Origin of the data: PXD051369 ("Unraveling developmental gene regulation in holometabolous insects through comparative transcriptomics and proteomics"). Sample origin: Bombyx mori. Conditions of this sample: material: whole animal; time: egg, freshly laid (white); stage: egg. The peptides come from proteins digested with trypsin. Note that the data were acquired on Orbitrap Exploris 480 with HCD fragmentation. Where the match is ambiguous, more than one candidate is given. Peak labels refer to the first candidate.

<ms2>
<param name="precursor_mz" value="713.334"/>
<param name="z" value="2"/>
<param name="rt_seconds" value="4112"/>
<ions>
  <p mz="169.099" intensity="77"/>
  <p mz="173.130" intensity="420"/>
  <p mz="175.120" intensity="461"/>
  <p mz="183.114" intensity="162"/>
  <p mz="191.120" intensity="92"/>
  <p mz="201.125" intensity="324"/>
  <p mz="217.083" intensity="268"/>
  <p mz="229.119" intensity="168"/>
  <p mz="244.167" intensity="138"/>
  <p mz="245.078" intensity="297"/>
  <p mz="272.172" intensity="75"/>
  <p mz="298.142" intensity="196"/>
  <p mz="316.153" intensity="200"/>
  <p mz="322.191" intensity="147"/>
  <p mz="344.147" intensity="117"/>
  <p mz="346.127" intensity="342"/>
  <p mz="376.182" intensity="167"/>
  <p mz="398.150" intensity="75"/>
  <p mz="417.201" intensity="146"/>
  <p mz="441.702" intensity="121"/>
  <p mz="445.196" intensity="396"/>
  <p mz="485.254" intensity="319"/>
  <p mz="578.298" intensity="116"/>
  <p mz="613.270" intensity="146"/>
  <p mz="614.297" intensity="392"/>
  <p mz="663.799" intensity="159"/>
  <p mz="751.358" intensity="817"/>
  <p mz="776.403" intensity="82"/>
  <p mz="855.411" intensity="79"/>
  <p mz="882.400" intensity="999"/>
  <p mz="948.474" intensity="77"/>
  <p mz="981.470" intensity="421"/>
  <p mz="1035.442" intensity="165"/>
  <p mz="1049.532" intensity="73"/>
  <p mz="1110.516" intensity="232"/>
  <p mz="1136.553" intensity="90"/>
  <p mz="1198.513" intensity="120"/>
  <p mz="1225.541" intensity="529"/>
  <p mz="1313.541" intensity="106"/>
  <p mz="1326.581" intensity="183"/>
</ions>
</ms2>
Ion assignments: [(175.120, "y1 +R"), (322.191, "y2 +F"), (485.254, "y3 +Y"), (614.297, "y4 +E"), (751.358, "y5 +H"), (376.182, "y5++"), (882.400, "y6 +M"), (441.702, "y6++"), (981.470, "y7 +V"), (1110.516, "y8 +E"), (1225.541, "y9 +D"), (613.270, "y9++"), (1326.581, "y10 +T"), (663.799, "y10++"), (201.125, "b2 +VT"), (316.153, "b3 +D"), (445.196, "b4 +E"), (183.114, "b2-H2O"), (298.142, "b3-H2O"), (173.130, "a2"), (417.201, "a4"), (217.083, "internal TD"), (229.119, "internal EV"), (245.078, "internal DE"), (344.147, "internal DEV"), (346.127, "internal TDE"), (398.150, "internal MHE")]
Matches: {"VTDEVMHEYFR": "confident"}
Elemental formula: C63H92N16O20S
Matched intensity: 86%
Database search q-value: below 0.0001
From protein: Tryptophan--tRNA ligase, cytoplasmic (A0A8R1WEP8)
Location: 384-394
Protein's organism: Bombyx mori
Precursor neutral mass: 1424.653 Da
Residues the ladder does not order: none